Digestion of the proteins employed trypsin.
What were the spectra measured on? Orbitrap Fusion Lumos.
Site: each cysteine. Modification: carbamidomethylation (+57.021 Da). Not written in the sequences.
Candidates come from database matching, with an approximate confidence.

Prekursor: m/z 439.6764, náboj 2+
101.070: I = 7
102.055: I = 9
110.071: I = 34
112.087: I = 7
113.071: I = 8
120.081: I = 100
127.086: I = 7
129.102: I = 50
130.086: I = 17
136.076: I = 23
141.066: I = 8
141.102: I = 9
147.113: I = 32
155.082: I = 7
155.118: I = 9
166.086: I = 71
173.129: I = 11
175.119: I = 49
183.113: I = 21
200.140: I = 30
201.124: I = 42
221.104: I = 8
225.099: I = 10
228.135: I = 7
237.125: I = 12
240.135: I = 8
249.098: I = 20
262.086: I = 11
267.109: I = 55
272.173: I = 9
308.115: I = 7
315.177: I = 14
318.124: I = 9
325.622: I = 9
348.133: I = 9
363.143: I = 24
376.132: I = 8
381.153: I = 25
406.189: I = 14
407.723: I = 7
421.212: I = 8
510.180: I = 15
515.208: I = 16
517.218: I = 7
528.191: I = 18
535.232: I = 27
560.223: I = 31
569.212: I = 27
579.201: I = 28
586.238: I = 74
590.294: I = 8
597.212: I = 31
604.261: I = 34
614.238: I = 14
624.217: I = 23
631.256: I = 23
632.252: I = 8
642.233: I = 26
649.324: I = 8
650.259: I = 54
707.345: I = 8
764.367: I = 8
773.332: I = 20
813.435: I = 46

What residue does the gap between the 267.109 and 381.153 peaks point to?
The match is asparagine (N): gap 114.044, residue mass 114.043.

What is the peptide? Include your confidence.
  EHNM(+15.99)NAF, probability 99%

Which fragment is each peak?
{"102.06": "a1", "110.07": "imm H", "120.08": "imm F", "166.09": "y1", "237.13": "y2", "249.10": "b2-18", "267.11": "b2", "348.13": "b6-18(2+)", "363.14": "b3-18", "376.13": "NM(+15.99)N internal", "381.15": "b3", "510.18": "b4-18", "528.19": "b4", "614.24": "a5", "624.22": "b5-18", "642.23": "b5"}

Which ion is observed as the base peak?
Identity of m/z 120.081: imm F - the immonium ion of phenylalanine.

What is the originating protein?
Cytosol aminopeptidase (g.25466, A0A1B6F785, Cuerna arida), residues 267 to 273 (shared; other genes: 5).